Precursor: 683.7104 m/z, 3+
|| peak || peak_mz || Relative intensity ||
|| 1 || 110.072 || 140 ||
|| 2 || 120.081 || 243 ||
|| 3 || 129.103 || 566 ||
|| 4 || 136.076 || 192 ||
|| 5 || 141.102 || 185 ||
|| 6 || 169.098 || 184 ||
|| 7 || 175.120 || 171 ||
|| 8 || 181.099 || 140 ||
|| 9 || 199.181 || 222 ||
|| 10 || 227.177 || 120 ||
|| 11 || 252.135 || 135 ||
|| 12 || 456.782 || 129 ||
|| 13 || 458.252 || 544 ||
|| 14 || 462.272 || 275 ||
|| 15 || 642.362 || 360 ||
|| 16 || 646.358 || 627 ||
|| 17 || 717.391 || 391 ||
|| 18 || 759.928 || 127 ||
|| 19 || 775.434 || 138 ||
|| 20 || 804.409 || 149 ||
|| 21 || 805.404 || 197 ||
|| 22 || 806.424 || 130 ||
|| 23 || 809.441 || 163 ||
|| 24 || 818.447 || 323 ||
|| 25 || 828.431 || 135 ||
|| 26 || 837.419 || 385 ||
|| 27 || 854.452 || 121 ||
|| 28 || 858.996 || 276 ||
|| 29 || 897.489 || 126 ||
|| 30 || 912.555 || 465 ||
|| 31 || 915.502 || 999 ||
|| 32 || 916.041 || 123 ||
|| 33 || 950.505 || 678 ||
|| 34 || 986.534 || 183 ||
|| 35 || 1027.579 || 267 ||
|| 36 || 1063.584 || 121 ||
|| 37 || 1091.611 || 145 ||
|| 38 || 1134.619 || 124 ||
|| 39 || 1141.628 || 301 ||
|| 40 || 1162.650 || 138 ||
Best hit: AFEKFDVLLAPTAPSPAFK (probable)
Calculated monoisotopic mass: 2048.0983 Da
Explained intensity: 60%
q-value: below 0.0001
Measured neutral mass: 2048.109 Da
Order not shown by the fragments: A1-V7, P14-S15, P16-K19
Matched peaks: y4+ 462.272, y6+ 646.358, y7+ 717.391, y8+ 818.447, y9+ 915.502, y9++ 458.252, y10+ 986.534, b7+ 837.419, b8+ 950.505, b9+ 1063.584, b10+ 1134.619, y1-H2O+ 129.103, y9-H2O+ 897.489, int(AP-CO) 141.102, int(AP) 169.098, int(LL-CO) 199.181, int(LL) 227.177, immonium F 120.081

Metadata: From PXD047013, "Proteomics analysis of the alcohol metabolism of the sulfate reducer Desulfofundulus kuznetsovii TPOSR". This one is from Desulfofundulus sp. TPOSR. Protease used: trypsin. Instrument: Orbitrap Exploris 480, HCD.